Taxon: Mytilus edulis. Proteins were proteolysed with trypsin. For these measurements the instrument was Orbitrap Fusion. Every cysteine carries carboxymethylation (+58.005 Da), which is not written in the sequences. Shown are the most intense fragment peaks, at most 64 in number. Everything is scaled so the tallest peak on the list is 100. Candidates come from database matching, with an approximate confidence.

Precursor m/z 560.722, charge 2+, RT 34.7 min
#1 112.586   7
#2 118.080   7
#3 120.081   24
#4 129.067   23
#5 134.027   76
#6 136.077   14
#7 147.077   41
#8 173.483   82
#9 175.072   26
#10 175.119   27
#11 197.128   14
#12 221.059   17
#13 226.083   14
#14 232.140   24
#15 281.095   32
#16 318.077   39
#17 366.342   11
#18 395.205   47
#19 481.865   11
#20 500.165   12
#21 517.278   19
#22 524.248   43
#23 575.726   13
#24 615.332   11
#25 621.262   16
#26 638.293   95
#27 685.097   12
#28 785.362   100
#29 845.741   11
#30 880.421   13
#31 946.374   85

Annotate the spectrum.
  175.119 y1
  232.140 y2
  395.205 y3
  524.248 y4
  638.293 y5
  785.362 y6
  946.374 y7
  175.072 b2
  621.262 y5-NH3
  318.077 b3-H2O
  147.077 a2
  120.081 immonium F
  136.077 immonium Y

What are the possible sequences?
* SSCFNEYGR (confidence 0.99)

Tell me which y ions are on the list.
y1, y2, y3, y4, y5, y6 and y7.

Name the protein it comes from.
Uncharacterized protein (MEDL_37438, A0A8S3SZZ5), residues 113 to 121.